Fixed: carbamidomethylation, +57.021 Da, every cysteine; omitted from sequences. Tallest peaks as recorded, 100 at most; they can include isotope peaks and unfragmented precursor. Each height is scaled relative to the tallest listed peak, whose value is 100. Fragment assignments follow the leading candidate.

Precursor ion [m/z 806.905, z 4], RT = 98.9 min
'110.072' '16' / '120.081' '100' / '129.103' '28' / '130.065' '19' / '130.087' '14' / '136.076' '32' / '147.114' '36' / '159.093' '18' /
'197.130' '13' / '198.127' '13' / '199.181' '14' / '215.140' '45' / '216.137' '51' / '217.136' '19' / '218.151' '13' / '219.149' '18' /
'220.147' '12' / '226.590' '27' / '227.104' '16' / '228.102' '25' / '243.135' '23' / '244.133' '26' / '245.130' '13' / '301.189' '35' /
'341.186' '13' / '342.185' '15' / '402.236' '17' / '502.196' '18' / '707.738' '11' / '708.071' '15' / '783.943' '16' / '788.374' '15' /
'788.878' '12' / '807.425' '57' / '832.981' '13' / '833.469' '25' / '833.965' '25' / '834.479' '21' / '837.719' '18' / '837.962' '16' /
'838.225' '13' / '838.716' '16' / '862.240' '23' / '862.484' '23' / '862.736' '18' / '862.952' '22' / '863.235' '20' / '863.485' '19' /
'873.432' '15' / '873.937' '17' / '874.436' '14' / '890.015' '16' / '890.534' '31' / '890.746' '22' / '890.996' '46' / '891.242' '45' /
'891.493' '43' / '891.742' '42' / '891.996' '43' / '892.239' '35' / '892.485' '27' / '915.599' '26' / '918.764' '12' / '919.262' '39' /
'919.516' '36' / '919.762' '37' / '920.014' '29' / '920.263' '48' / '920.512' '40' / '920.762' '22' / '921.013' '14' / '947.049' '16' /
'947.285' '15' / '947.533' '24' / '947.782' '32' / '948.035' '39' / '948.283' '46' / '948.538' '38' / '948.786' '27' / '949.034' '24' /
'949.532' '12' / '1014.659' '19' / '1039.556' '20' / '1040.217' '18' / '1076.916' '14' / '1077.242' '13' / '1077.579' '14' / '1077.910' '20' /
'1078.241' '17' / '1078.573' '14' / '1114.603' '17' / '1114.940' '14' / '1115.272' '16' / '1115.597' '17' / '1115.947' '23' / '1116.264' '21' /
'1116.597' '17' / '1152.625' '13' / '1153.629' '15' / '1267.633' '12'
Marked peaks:
147.11: y1 +K
301.19: y3 +PG
402.24: y4 +T
1267.63: y11
244.13: b2 +KD
788.37: b13(2+)
873.43: b15(2+) +LG
129.10: y1-18
130.09: y1-17
227.10: b2-17
216.14: a2
110.07: immonium H
120.08: immonium F
136.08: immonium Y
788.88: b13(2+) 13C
873.94: b15(2+) 13C
874.44: b15(2+) 13C2
Possible peptides:
  KDDYVHVEYESPILGLVDDVEFLFTPGK	fairly confident
Molecular formula: C150H222N32O47 | Share of listed intensity explained: 19% | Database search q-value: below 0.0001 | Protein match: (thale cress) hypothetical protein (At3g60810, A0A384LPW6) | Residues: 145-172

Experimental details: Organism(s): Arabidopsis thaliana. Sample conditions: strain: Col-0; genotype: wild type; treatment: 15N metabolic labelling. The digest was prepared with trypsin. Run on Orbitrap Exploris 240, fragmented with HCD.